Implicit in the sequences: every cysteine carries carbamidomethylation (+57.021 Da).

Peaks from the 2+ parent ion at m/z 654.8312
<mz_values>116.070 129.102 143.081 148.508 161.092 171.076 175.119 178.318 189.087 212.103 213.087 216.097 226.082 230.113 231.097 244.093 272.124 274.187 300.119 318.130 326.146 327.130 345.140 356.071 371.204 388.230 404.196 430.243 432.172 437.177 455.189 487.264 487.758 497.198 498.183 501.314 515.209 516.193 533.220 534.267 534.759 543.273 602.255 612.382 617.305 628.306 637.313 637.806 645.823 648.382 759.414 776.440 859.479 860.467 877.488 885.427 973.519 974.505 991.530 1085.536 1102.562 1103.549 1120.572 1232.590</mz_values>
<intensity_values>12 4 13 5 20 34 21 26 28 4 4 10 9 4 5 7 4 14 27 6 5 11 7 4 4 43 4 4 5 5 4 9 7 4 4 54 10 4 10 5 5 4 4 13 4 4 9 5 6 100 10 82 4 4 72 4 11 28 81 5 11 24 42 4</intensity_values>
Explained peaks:
175.12 y1
274.19 y2
388.23 y3
501.31 y4
648.38 y5
776.44 y6
877.49 y7
991.53 y8
1120.57 y9
189.09 b2
318.13 b3
432.17 b4
533.22 b5
371.20 y3-NH3
759.41 y6-NH3
859.48 y7-H2O
860.47 y7-NH3
430.24 y7-H2O²⁺
973.52 y8-H2O
974.51 y8-NH3
487.26 y8-H2O²⁺
487.76 y8-NH3²⁺
1102.56 y9-H2O
1103.55 y9-NH3
171.08 b2-H2O
300.12 b3-H2O
515.21 b5-H2O
516.19 b5-NH3
161.09 a2
645.82 precursor-H2O²⁺
212.10 internal-TQ-H2O
213.09 internal-TE-H2O
216.10 internal-NT
226.08 internal-EN-H2O
230.11 internal-TQ
231.10 internal-TE
244.09 internal-EN
327.13 internal-TEN-H2O
345.14 internal-TEN
Plausible peptides:
  STENTQFLNVR - firm
Modifications: none
Mass error: +0.7 ppm
Backbone bonds with an ion: 9 of 10
Stretches of unproven order: S1-T2

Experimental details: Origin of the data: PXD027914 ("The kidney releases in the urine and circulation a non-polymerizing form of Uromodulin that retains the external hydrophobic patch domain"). Recorded for this sample: organism: Homo sapiens; method: Orbitrap Fusion Lumos, trypsin digest, EThcD. Cleavage enzyme: trypsin. The spectra were recorded with HCD fragmentation.